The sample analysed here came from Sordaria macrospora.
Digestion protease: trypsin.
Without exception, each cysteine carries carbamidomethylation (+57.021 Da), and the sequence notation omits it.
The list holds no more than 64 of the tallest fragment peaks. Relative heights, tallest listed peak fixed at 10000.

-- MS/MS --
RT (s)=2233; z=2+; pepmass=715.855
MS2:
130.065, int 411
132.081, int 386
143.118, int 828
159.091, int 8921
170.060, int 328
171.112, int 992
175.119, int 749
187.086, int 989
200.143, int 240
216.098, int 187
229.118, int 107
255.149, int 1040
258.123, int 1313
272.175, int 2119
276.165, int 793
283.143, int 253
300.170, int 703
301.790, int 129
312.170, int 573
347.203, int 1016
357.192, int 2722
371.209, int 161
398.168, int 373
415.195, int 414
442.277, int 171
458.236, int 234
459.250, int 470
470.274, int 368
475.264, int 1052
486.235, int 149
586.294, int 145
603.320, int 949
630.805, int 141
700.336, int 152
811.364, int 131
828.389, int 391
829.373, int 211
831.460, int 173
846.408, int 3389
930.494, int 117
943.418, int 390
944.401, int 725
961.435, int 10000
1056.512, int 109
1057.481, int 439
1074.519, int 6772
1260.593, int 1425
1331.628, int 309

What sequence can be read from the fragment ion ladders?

The neutral mass of the precursor (m/z 715.855, 2+) is 1429.695 Da.

From the C-terminus, the y series, with water plus one proton (19.018) as its origin:
y1 175.119: +156.101 = R
y2 276.165: +101.046 = T
y3 347.203: +71.038 = A
y4 475.264: +128.061 = Q
y5 603.320: +128.056 = Q
y7 846.408: +243.088 = possibly D + Q, or E + N, or G + W (order not shown)
y8 961.435: +115.027 = D
y9 1074.519: +113.084 = L/I
y10 1260.593: +186.074 = W
y11 1331.628: +71.035 = A
From: last y ion; to: whole peptide (MH+); difference: 99.07 = V

b ions in order from the N-terminus, measured from a proton (1.007):
b2 171.112: +170.105 = possibly A + V, or G + L/I (order not shown)
b3 357.192: +186.080 = W
b4 470.274: +113.082 = L/I
b 828.389: +358.115 = an unresolved gap

These steps get as far as VAWLD[243.088]QQATR, leaving the gaps open. Each L may be isoleucine.

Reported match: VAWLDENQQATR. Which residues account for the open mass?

Gap 243.088 -> EN (243.086)
Calculated mass 1429.695 Da; observed 1429.695 Da.

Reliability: 0.99
Ions assigned:
y1 175.12
y2 276.17
y3 347.20
y4 475.26
y5 603.32
y7 846.41
y8 961.44
y9 1074.52
y10 1260.59
y10^2 630.81
y11 1331.63
b2 171.11
b3 357.19
b4 470.27
b7 828.39
y4-17 458.24
y5-17 586.29
y6-17 700.34
y7-17 829.37
y7-17^2 415.20
y8-18 943.42
y8-17 944.40
y9-18 1056.51
y9-17 1057.48
b7-17 811.36
a2 143.12
LD internal 229.12
AW internal 258.12
WL-28 internal 272.18
WL internal 300.17
AWL internal 371.21
AWLD internal 486.24
imm(W) 159.09